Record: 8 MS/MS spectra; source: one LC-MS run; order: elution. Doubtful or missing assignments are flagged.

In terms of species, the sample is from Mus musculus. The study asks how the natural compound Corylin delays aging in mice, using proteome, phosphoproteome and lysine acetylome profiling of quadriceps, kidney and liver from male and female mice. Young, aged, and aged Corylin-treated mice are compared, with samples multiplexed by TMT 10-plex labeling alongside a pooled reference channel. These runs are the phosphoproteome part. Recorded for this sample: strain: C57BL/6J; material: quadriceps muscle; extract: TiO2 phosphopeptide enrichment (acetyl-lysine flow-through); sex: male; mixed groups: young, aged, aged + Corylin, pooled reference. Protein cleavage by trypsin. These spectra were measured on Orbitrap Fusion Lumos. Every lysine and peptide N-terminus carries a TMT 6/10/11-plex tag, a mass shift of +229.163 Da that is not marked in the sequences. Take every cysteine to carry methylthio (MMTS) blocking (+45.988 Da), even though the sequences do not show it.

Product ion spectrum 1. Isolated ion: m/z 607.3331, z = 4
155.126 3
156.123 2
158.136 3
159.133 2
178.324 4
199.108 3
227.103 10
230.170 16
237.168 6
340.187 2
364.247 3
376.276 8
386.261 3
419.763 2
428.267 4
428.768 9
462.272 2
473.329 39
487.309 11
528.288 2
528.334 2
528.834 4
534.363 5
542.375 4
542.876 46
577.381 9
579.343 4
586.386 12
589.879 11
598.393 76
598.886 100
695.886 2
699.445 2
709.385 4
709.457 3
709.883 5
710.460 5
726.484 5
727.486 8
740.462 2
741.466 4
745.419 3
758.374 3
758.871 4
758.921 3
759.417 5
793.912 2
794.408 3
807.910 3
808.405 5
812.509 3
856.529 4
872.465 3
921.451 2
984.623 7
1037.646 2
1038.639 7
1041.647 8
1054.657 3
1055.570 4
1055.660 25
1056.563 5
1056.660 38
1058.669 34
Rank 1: ITQREES(ph)PPPAVPEIPK
Reliability: moderate
Alternatives: IT(ph)QREESPPPAVPEIPK (very low)
Protein match: Titin (Ttn, A2ASS6) | Taxon: Mus musculus
Peak labels for the leading candidate:
155.126 3 ?
156.123 2 ?
158.136 3 ?
159.133 2 ?
178.324 4 ?
199.108 3 ?
227.103 10 ?
230.170 16 intact tag
237.168 6 y2 2+
340.187 2 ?
364.247 3 ?
376.276 8 y1
386.261 3 ?
419.763 2 ?
428.267 4 ?
428.768 9 ?
462.272 2 ?
473.329 39 y2
487.309 11 ?
528.288 2 b7-H3PO4 2+
528.334 2 ?
528.834 4 ?
534.363 5 ?
542.375 4 ?
542.876 46 ?
577.381 9 ?
579.343 4 ?
586.386 12 ?
589.879 11 ?
598.393 76 ?
598.886 100 ?
695.886 2 ?
699.445 2 ?
709.385 4 b11-H3PO4 2+
709.457 3 ?
709.883 5 b11-H3PO4 2+ iso1
710.460 5 ?
726.484 5 ?
727.486 8 ?
740.462 2 ?
741.466 4 ?
745.419 3 ?
758.374 3 b11 2+
758.871 4 b11 2+ iso1
758.921 3 b12-H3PO4 2+
759.417 5 ?
793.912 2 ?
794.408 3 ?
807.910 3 b12 2+
808.405 5 b12 2+ iso1
812.509 3 y5
856.529 4 ?
872.465 3 ?
921.451 2 ?
984.623 7 ?
1037.646 2 ?
1038.639 7 ?
1041.647 8 ?
1054.657 3 ?
1055.570 4 b7-H3PO4
1055.660 25 ?
1056.563 5 ?
1056.660 38 ?
1058.669 34 ?

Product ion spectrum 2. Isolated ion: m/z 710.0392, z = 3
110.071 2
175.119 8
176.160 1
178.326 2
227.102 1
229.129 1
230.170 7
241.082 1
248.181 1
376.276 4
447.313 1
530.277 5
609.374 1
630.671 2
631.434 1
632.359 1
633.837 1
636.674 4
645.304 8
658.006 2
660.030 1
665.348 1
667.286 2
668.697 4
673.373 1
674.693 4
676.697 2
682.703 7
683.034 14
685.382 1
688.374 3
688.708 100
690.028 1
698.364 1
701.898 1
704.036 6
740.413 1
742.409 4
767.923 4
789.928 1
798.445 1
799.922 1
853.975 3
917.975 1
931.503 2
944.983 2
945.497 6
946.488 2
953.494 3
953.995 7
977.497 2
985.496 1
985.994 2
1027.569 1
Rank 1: GQDDLKEQLAM(ox)VER with a sodium ion in place of a proton (+21.982 Da); the site is not settled
Reliability: low
Alternatives: none found
Peak labels:
110.071 2 ?
175.119 8 y1
176.160 1 ?
178.326 2 ?
227.102 1 ?
229.129 1 ?
230.170 7 intact tag
241.082 1 ?
248.181 1 ?
376.276 4 ?
447.313 1 ?
530.277 5 b3
609.374 1 ?
630.671 2 ?
631.434 1 ?
632.359 1 ?
633.837 1 b7 2+
636.674 4 ?
645.304 8 b4
658.006 2 ?
660.030 1 ?
665.348 1 ?
667.286 2 ?
668.697 4 ?
673.373 1 ?
674.693 4 ?
676.697 2 ?
682.703 7 ?
683.034 14 ?
685.382 1 ?
688.374 3 ?
688.708 100 p-CH4SO 3+
690.028 1 ?
698.364 1 ?
701.898 1 ?
704.036 6 p-H2O 3+
740.413 1 ?
742.409 4 y10 2+
767.923 4 y11-CH4SO 2+
789.928 1 b10 2+
798.445 1 y7-CH4SO
799.922 1 y11 2+
853.975 3 ?
917.975 1 ?
931.503 2 ?
944.983 2 ?
945.497 6 ?
946.488 2 ?
953.494 3 ?
953.995 7 ?
977.497 2 b13 2+
985.496 1 ?
985.994 2 ?
1027.569 1 ?

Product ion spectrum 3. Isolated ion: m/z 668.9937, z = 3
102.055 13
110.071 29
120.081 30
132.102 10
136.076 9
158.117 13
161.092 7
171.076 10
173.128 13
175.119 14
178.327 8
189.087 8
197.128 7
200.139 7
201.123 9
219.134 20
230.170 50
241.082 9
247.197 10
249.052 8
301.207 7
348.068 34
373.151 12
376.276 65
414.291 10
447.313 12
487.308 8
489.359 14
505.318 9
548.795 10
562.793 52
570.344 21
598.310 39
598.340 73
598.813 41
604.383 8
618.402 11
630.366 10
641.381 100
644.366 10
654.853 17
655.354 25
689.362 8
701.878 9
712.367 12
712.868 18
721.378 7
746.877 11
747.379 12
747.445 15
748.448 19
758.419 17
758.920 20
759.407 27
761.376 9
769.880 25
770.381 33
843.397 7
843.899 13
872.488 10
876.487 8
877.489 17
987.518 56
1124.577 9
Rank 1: AISEELDHALN(deam)DM(ox)TSI
Reliability: very high
Alternatives: none found
Elemental formula: C81[13C]4H138N19[15N]O33S | Error: +1.6 ppm | Share of listed intensity explained: 44% | Bonds covered: 14 of 15 | Protein match: Tropomyosin alpha-1 chain (Tpm1, P58771) | Taxon: Mus musculus
Peak labels:
102.055 13 imm E
110.071 29 imm H
120.081 30 ?
132.102 10 y1
136.076 9 ?
158.117 13 ?
161.092 7 ?
171.076 10 ?
173.128 13 ?
175.119 14 ?
178.327 8 ?
189.087 8 ?
197.128 7 ?
200.139 7 ?
201.123 9 y2-H2O
219.134 20 y2
230.170 50 intact tag
241.082 9 ?
247.197 10 ?
249.052 8 ?
301.207 7 b1
348.068 34 ?
373.151 12 ?
376.276 65 ?
414.291 10 b2
447.313 12 ?
487.308 8 ?
489.359 14 ?
505.318 9 ?
548.795 10 ?
562.793 52 b8 2+
570.344 21 ?
598.310 39 b9 2+
598.340 73 ?
598.813 41 b9 2+ iso1
604.383 8 ?
618.402 11 ?
630.366 10 b4
641.381 100 ?
644.366 10 ?
654.853 17 b10 2+
655.354 25 b10 2+ iso1
689.362 8 ?
701.878 9 ?
712.367 12 b11 2+
712.868 18 b11 2+ iso1
721.378 7 ?
746.877 11 ?
747.379 12 ?
747.445 15 ?
748.448 19 ?
758.419 17 ?
758.920 20 ?
759.407 27 b5
761.376 9 ?
769.880 25 b12 2+
770.381 33 b12 2+ iso1
843.397 7 b13 2+
843.899 13 b13 2+ iso1
872.488 10 b6
876.487 8 ?
877.489 17 ?
987.518 56 b7
1124.577 9 b8

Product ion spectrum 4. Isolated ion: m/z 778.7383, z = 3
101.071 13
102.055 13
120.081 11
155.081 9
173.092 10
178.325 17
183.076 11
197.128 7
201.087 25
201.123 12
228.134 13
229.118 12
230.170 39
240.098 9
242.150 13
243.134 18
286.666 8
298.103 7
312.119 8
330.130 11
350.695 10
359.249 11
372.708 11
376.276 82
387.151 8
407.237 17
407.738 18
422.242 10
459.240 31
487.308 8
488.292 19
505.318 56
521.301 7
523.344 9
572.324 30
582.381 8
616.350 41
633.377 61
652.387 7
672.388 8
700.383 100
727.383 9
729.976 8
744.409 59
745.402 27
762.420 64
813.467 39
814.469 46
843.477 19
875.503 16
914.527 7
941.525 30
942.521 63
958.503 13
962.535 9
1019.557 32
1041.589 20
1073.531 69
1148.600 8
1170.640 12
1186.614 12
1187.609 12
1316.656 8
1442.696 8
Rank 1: LE(me)QQTDDLEGSLEQEK
Reliability: high
Alternatives: none found
Elemental formula: C93[13C]8H166N22[15N]2O38 | Error: -3.1 ppm | Share of listed intensity explained: 51% | Bonds covered: 11 of 15 | Protein match: Myosin, heavy polypeptide 13, skeletal muscle (Myh13, B1AR69) | Taxon: Mus musculus
Peak labels:
101.071 13 imm Q
102.055 13 imm E
120.081 11 ?
155.081 9 ?
173.092 10 ?
178.325 17 ?
183.076 11 ?
197.128 7 ?
201.087 25 ?
201.123 12 int. SL
228.134 13 ?
229.118 12 int. DL
230.170 39 intact tag
240.098 9 ?
242.150 13 ?
243.134 18 int. LE
286.666 8 ?
298.103 7 ?
312.119 8 ?
330.130 11 ?
350.695 10 ?
359.249 11 y1-NH3
372.708 11 y4-H2O 2+
376.276 82 y1
387.151 8 int. EQE
407.237 17 ?
407.738 18 ?
422.242 10 ?
459.240 31 ?
487.308 8 y2-H2O
488.292 19 y2-NH3
505.318 56 y2
521.301 7 ?
523.344 9 ?
572.324 30 ?
582.381 8 ?
616.350 41 y3-NH3
633.377 61 y3
652.387 7 ?
672.388 8 ?
700.383 100 ?
727.383 9 ?
729.976 8 ?
744.409 59 y4-H2O
745.402 27 ?
762.420 64 y4
813.467 39 ?
814.469 46 ?
843.477 19 b5
875.503 16 y5
914.527 7 ?
941.525 30 ?
942.521 63 ?
958.503 13 b6
962.535 9 y6
1019.557 32 y7
1041.589 20 ?
1073.531 69 b7
1148.600 8 y8
1170.640 12 ?
1186.614 12 b8
1187.609 12 b8 iso1
1316.656 8 ?
1442.696 8 b11-NH3

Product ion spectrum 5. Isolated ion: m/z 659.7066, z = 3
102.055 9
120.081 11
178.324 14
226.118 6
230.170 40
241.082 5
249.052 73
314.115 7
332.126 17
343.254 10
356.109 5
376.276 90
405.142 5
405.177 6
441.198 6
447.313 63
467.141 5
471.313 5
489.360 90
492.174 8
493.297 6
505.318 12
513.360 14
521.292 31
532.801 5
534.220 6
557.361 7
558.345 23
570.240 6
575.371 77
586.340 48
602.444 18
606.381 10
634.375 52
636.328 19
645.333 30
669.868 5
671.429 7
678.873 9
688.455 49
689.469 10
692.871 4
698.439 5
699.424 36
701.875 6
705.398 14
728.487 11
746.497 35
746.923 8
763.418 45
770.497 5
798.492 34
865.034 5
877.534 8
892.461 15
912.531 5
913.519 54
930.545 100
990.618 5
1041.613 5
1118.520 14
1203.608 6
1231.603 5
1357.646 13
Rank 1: SGFIEED(-h2o)ELGSILK
Reliability: low
Alternatives: SGFIEEDE(-h2o)LGSILK (very low)
Protein match: Parvalbumin alpha (Pvalb, P32848) | Taxon: Mus musculus
Peak labels for the leading candidate:
102.055 9 imm E
120.081 11 imm F
178.324 14 ?
226.118 6 ?
230.170 40 intact tag
241.082 5 ?
249.052 73 ?
314.115 7 ?
332.126 17 ?
343.254 10 ?
356.109 5 int. EED(-h2o)
376.276 90 y1
405.142 5 ?
405.177 6 ?
441.198 6 ?
447.313 63 ?
467.141 5 ?
471.313 5 ?
489.360 90 y2
492.174 8 ?
493.297 6 a3
505.318 12 ?
513.360 14 ?
521.292 31 b3
532.801 5 ?
534.220 6 ?
557.361 7 ?
558.345 23 ?
570.240 6 ?
575.371 77 ?
586.340 48 ?
602.444 18 y3
606.381 10 a4
634.375 52 b4
636.328 19 ?
645.333 30 ?
669.868 5 ?
671.429 7 ?
678.873 9 ?
688.455 49 ?
689.469 10 y4
692.871 4 ?
698.439 5 ?
699.424 36 ?
701.875 6 ?
705.398 14 ?
728.487 11 y5-H2O
746.497 35 y5
746.923 8 ?
763.418 45 b5
770.497 5 ?
798.492 34 ?
865.034 5 ?
877.534 8 ?
892.461 15 b6
912.531 5 ?
913.519 54 ?
930.545 100 ?
990.618 5 ?
1041.613 5 ?
1118.520 14 b8
1203.608 6 a9
1231.603 5 b9
1357.646 13 b11-H2O

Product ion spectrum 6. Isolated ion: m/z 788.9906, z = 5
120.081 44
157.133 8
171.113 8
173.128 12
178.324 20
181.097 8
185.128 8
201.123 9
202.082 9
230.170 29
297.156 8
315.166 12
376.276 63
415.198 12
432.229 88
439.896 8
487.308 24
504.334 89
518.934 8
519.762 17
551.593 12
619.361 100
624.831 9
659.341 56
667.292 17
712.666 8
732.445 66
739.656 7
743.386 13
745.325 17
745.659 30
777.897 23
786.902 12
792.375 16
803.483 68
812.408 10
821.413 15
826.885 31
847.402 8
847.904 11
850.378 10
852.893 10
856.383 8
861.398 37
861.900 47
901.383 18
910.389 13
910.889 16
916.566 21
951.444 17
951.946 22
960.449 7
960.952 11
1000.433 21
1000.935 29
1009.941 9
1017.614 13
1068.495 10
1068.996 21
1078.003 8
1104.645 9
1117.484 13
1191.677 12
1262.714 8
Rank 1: S(ph)N(deam)PSHQRPLSPASCPTFSLNSLASSTLALDQK isolated at M+1
Reliability: very low
Alternatives: S(ph)NPSHQRPLSPASCPTFSLN(deam)SLASSTLALDQK isolated at M+1 (very low); S(ph)NPSHQRPLSPASCPTFSLNSLASSTLALDQK isolated at M+2 (very low); S(ph)NPSHQ(deam)RPLSPASCPTFSLNSLASSTLALDQK isolated at M+1 (very low)
Peak labels for the leading candidate:
120.081 44 imm F
157.133 8 int. LA-CO
171.113 8 ?
173.128 12 int. LS-CO
178.324 20 ?
181.097 8 ?
185.128 8 int. LA
201.123 9 int. LS
202.082 9 int. NS
230.170 29 intact tag
297.156 8 int. SLN-H2O
315.166 12 int. SLN
376.276 63 y1
415.198 12 ?
432.229 88 ?
439.896 8 ?
487.308 24 y2-NH3
504.334 89 y2
518.934 8 ?
519.762 17 ?
551.593 12 ?
619.361 100 y3
624.831 9 ?
659.341 56 ?
667.292 17 ?
712.666 8 ?
732.445 66 y4
739.656 7 ?
743.386 13 ?
745.325 17 ?
745.659 30 ?
777.897 23 ?
786.902 12 ?
792.375 16 ?
803.483 68 y5
812.408 10 ?
821.413 15 ?
826.885 31 b13-NH3 2+
847.402 8 ?
847.904 11 ?
850.378 10 ?
852.893 10 ?
856.383 8 ?
861.398 37 ?
861.900 47 ?
901.383 18 b14-NH3 2+
910.389 13 ?
910.889 16 ?
916.566 21 y6
951.444 17 ?
951.946 22 ?
960.449 7 ?
960.952 11 ?
1000.433 21 b16-NH3 2+
1000.935 29 b16-NH3 2+ iso1
1009.941 9 ?
1017.614 13 y7
1068.495 10 ?
1068.996 21 ?
1078.003 8 ?
1104.645 9 y8
1117.484 13 ?
1191.677 12 y9
1262.714 8 y10

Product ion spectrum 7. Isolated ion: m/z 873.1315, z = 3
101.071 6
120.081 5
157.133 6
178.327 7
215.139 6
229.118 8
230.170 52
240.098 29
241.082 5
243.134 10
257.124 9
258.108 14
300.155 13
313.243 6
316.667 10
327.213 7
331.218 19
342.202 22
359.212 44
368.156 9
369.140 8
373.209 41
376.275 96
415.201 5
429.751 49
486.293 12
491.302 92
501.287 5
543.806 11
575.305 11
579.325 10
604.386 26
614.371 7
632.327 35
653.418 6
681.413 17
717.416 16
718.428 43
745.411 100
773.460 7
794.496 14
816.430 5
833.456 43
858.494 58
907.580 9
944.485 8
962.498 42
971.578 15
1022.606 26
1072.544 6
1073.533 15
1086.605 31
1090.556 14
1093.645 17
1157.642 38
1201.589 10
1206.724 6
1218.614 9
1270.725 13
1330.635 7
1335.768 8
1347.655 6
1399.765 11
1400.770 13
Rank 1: TPM(ox)GIILDALEQQEDNIN(deam)K
Reliability: high
Alternatives: none found
Elemental formula: C107[13C]8H191N25[15N]2O39S | Error: +0.2 ppm | Share of listed intensity explained: 81% | Bonds covered: 17 of 18 | Protein match: PRA1 family protein 3 (Arl6ip5, Q8R5J9) | Taxon: Mus musculus
Peak labels:
101.071 6 imm Q
120.081 5 ?
157.133 6 ?
178.327 7 ?
215.139 6 int. LE-CO
229.118 8 int. LD
230.170 52 intact tag
240.098 29 int. EQ-H2O
241.082 5 ?
243.134 10 int. LE
257.124 9 int. QQ
258.108 14 int. EQ
300.155 13 int. LDA
313.243 6 ?
316.667 10 ?
327.213 7 ?
331.218 19 b1
342.202 22 int. ILD
359.212 44 ?
368.156 9 ?
369.140 8 ?
373.209 41 ?
376.275 96 y1
415.201 5 int. PM(ox)GI
429.751 49 ?
486.293 12 ?
491.302 92 y2
501.287 5 ?
543.806 11 ?
575.305 11 b3
579.325 10 ?
604.386 26 y3
614.371 7 ?
632.327 35 b4
653.418 6 ?
681.413 17 b5-CH4SO
717.416 16 a5
718.428 43 y4
745.411 100 b5
773.460 7 ?
794.496 14 b6-CH4SO
816.430 5 y5-NH3
833.456 43 y5
858.494 58 b6
907.580 9 b7-CH4SO
944.485 8 y6-H2O
962.498 42 y6
971.578 15 b7
1022.606 26 b8-CH4SO
1072.544 6 y7-H2O
1073.533 15 y7-NH3
1086.605 31 b8
1090.556 14 y7
1093.645 17 b9-CH4SO
1157.642 38 b9
1201.589 10 y8-NH3
1206.724 6 b10-CH4SO
1218.614 9 y8
1270.725 13 b10
1330.635 7 y9-NH3
1335.768 8 b11-CH4SO
1347.655 6 y9
1399.765 11 b11
1400.770 13 b11 iso1

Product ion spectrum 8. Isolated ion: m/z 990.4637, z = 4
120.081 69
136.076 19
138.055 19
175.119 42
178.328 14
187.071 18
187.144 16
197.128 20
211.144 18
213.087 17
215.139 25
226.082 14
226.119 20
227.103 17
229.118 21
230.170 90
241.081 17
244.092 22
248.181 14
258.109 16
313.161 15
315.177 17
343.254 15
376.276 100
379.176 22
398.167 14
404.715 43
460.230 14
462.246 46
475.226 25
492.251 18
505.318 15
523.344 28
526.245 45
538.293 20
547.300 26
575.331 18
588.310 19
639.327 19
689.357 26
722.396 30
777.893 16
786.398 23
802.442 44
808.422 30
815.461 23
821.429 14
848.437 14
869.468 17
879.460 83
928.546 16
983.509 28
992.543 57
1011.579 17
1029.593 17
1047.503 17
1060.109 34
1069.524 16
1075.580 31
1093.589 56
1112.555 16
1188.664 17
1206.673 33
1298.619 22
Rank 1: FM(ox)LNGALTIGTMDGANVEMAEEAGEENFFIFGMR isolated at M+1
Reliability: low
Alternatives: FM(ox)LNGALTIGTMDGAN(deam)VEMAEEAGEENFFIFGMR (very low); FM(ox)LNGALTIGTMDGANVEMAEEAGEEN(deam)FFIFGMR (very low)
Peak labels for the leading candidate:
120.081 69 imm F
136.076 19 ?
138.055 19 ?
175.119 42 y1
178.328 14 ?
187.071 18 ?
187.144 16 ?
197.128 20 ?
211.144 18 ?
213.087 17 ?
215.139 25 ?
226.082 14 ?
226.119 20 ?
227.103 17 ?
229.118 21 ?
230.170 90 intact tag
241.081 17 ?
244.092 22 int. DGA
248.181 14 ?
258.109 16 int. EAG
313.161 15 ?
315.177 17 ?
343.254 15 ?
376.276 100 ?
379.176 22 ?
398.167 14 ?
404.715 43 ?
460.230 14 ?
462.246 46 ?
475.226 25 ?
492.251 18 ?
505.318 15 ?
523.344 28 ?
526.245 45 ?
538.293 20 ?
547.300 26 ?
575.331 18 ?
588.310 19 ?
639.327 19 ?
689.357 26 ?
722.396 30 ?
777.893 16 ?
786.398 23 ?
802.442 44 ?
808.422 30 b5
815.461 23 b6-CH4SO
821.429 14 ?
848.437 14 ?
869.468 17 ?
879.460 83 b6
928.546 16 b7-CH4SO
983.509 28 ?
992.543 57 b7
1011.579 17 ?
1029.593 17 b8-CH4SO
1047.503 17 ?
1060.109 34 ?
1069.524 16 ?
1075.580 31 b8-H2O
1093.589 56 b8
1112.555 16 ?
1188.664 17 b9-H2O
1206.673 33 b9
1298.619 22 ?